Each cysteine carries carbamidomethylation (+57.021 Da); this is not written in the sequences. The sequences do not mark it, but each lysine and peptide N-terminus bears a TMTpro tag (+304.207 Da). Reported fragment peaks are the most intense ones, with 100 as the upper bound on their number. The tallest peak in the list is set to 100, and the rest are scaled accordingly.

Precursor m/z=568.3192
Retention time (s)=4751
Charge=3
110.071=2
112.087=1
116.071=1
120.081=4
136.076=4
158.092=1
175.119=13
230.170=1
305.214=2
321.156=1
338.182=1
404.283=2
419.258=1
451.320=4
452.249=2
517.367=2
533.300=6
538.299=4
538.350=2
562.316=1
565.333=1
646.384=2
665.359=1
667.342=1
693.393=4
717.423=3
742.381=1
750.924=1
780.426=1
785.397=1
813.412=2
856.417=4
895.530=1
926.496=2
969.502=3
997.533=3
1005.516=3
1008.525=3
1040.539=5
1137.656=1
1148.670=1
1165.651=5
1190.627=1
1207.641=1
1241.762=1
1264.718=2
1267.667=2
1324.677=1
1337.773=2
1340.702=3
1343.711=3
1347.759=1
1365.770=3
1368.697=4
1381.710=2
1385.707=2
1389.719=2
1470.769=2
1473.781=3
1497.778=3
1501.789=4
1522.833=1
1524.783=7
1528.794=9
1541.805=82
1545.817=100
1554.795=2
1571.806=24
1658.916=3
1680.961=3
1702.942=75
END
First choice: unknown
Measured neutral mass: 1701.936 Da

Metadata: The specimen is from Rattus norvegicus. Sample conditions: material: hippocampus; time: aged (70 weeks old at start); tmt mix: ethanol gavage and water gavage rats; fraction: 7. Digestion was done with trypsin. The peptides were measured on Q Exactive HF.